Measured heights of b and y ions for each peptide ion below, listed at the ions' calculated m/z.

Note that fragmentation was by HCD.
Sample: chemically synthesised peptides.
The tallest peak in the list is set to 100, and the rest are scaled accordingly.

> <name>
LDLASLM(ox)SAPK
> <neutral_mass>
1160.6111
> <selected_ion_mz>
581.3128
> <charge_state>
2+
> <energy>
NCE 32
No.,mz,rel. int.,assignment
1,147.113,4,y1+
2,229.118,82,b2+
3,244.166,45,y2+
4,315.203,9,y3+
5,342.202,36,b3+
6,375.197,3,y7++
7,402.235,13,y4+
8,410.715,2,y8++
9,413.239,5,b4+
10,467.257,5,y9++
11,500.271,2,b5+
12,549.270,19,y5+
13,662.354,19,y6+
14,749.386,100,y7+
15,820.423,82,y8+
16,933.507,34,y9+
17,1048.534,25,y10+

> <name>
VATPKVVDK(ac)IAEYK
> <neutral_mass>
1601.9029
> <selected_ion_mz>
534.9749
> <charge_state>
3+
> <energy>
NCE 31
No.,mz,rel. int.,assignment
1,147.113,15,y1+
2,171.113,57,b2+
3,272.160,12,b3+
4,310.176,58,y2+
5,312.174,1,y5++
6,397.226,4,y6++
7,405.740,5,b8++
8,439.219,14,y3+
9,497.308,4,b5+
10,510.256,69,y4+
11,596.377,6,b6+
12,617.856,33,y10++
13,623.340,37,y5+
14,666.382,100,y11++
15,716.906,61,y12++
16,752.424,18,y13++
17,793.445,30,y6+
18,810.472,14,b8+
19,908.472,29,y7+
20,980.578,7,b9+
21,1007.541,45,y8+
22,1106.609,43,y9+
23,1234.704,11,y10+
24,1331.757,4,y11+

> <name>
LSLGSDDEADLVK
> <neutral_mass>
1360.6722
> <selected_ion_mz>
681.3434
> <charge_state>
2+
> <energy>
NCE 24
No.,mz,rel. int.,assignment
1,147.113,9,y1+
2,201.123,32,b2+
3,246.181,5,y2+
4,314.207,3,b3+
5,359.265,5,y3+
6,371.229,6,b4+
7,458.261,2,b5+
8,474.292,4,y4+
9,496.233,3,y9++
10,524.743,2,y10++
11,545.329,6,y5+
12,573.288,2,b6+
13,581.285,90,y11++
14,624.801,23,y12++
15,674.372,6,y6+
16,789.399,9,y7+
17,904.426,19,y8+
18,991.458,29,y9+
19,1003.421,3,b10+
20,1048.479,100,y10+
21,1116.505,1,b11+
22,1161.563,31,y11+
23,1215.574,2,b12+
24,1248.595,16,y12+

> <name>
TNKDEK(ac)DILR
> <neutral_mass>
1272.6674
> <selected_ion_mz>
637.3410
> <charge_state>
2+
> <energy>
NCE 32
No.,mz,rel. int.,assignment
1,175.119,20,y1+
2,216.098,13,b2+
3,288.203,12,y2+
4,344.193,2,b3+
5,401.287,22,y3+
6,459.220,6,b4+
7,516.314,13,y4+
8,529.796,58,y8++
9,586.817,16,y9++
10,588.262,4,b5+
11,686.420,22,y5+
12,758.368,2,b6+
13,815.462,44,y6+
14,873.395,5,b7+
15,930.489,100,y7+
16,1058.584,33,y8+
17,1099.563,2,b9+
18,1172.627,1,y9+

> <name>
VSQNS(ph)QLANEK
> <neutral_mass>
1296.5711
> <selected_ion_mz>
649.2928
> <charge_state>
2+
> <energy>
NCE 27
No.,mz,rel. int.,assignment
1,147.113,22,y1+
2,187.108,19,b2+
3,276.155,28,y2+
4,315.166,5,b3+
5,390.198,67,y3+
6,429.209,10,b4+
7,461.235,82,y4+
8,556.243,72,y9++
9,574.320,36,y5+
10,599.759,100,y10++
11,702.378,21,y6+
12,837.350,14,b7+
13,869.376,26,y7+
14,908.387,6,b8+
15,983.419,53,y8+
16,1022.430,11,b9+
17,1111.478,6,y9+
18,1151.473,6,b10+
19,1198.510,17,y10+

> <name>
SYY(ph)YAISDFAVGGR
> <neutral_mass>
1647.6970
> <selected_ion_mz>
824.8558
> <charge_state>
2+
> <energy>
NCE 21
No.,mz,rel. int.,assignment
1,175.119,4,y1+
2,232.140,5,y2+
3,251.103,4,b2+
4,289.162,45,y3+
5,388.230,16,y4+
6,459.267,11,y5+
7,494.132,29,b3+
8,606.336,9,y6+
9,657.196,15,b4+
10,699.808,13,y12++
11,721.363,20,y7+
12,728.233,45,b5+
13,808.395,100,y8+
14,841.317,42,b6+
15,921.479,42,y9+
16,928.349,8,b7+
17,992.516,33,y10+
18,1155.579,27,y11+
19,1190.444,4,b9+
20,1261.481,10,b10+
21,1360.550,16,b11+
22,1398.609,13,y12+

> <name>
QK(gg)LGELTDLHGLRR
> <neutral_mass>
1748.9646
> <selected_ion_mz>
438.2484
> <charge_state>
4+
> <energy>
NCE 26
No.,mz,rel. int.,assignment
1,175.119,2,y1+
2,251.166,2,y4++
3,289.503,1,y7+++
4,319.696,5,y5++
5,323.186,7,y8+++
6,335.680,1,b5++
7,360.881,6,y9+++
8,371.204,2,b2+
9,376.238,24,y6++
10,392.222,1,b6++
11,433.751,48,y7++
12,484.275,100,y8++
13,501.326,1,y4+
14,540.817,36,y9++
15,541.309,21,b4+
16,605.339,6,y10++
17,625.330,3,b10++
18,633.849,12,y11++
19,670.352,9,b5+
20,690.391,4,y12++
21,783.436,2,b6+